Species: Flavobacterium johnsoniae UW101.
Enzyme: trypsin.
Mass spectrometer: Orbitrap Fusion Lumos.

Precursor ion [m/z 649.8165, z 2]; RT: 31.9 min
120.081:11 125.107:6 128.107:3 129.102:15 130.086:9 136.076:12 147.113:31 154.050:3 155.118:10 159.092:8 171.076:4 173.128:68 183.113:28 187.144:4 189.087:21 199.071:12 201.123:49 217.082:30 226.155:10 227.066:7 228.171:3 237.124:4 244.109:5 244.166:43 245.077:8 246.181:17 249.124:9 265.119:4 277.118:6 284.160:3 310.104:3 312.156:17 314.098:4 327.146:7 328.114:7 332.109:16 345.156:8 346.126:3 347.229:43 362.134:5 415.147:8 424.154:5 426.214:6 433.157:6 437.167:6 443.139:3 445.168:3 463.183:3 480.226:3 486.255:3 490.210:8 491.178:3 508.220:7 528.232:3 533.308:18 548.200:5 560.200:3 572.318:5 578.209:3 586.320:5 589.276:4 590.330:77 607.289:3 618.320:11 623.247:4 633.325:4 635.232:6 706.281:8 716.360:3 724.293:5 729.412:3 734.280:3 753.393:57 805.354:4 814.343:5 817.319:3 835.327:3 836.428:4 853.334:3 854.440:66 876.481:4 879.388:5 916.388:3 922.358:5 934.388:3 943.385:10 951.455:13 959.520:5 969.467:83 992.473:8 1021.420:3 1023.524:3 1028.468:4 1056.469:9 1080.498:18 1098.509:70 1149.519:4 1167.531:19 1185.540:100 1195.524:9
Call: LSEDTYGWTVK, 99%
Chemical formula: C59H87N13O20
Monoisotopic mass: 1297.6190 Da
Cleavages seen: 10 of 10
Precursor neutral mass: 1297.618 Da
Order not fixed by the main ion series: none
Peak assignments: 147.113 y1; 246.181 y2; 347.229 y3; 533.308 y4; 590.330 y5; 753.393 y6; 854.440 y7; 969.467 y8; 1098.509 y9; 1185.540 y10; 201.123 b2; 129.102 y1-H2O; 130.086 y1-NH3; 228.171 y2-H2O; 572.318 y5-H2O; 836.428 y7-H2O; 951.455 y8-H2O; 1080.498 y9-H2O; 1167.531 y10-H2O; 183.113 b2-H2O; 312.156 b3-H2O; 528.232 b5-H2O; 934.388 b8-H2O; 173.128 a2; 189.087 internal-SE-CO; 199.071 internal-SE-H2O; 217.082 internal-SE; 227.066 internal-ED-H2O; 237.124 internal-TY-CO; 244.109 internal-GW; 245.077 internal-ED; 265.119 internal-TY; 314.098 internal-SED-H2O; 327.146 internal-GWT-H2O; 328.114 internal-EDT-H2O; 332.109 internal-SED; 345.156 internal-GWT; 346.126 internal-EDT; 433.157 internal-SEDT; 437.167 internal-DTYG; 508.220 internal-TYGW; 136.076 immonium Y; 159.092 immonium W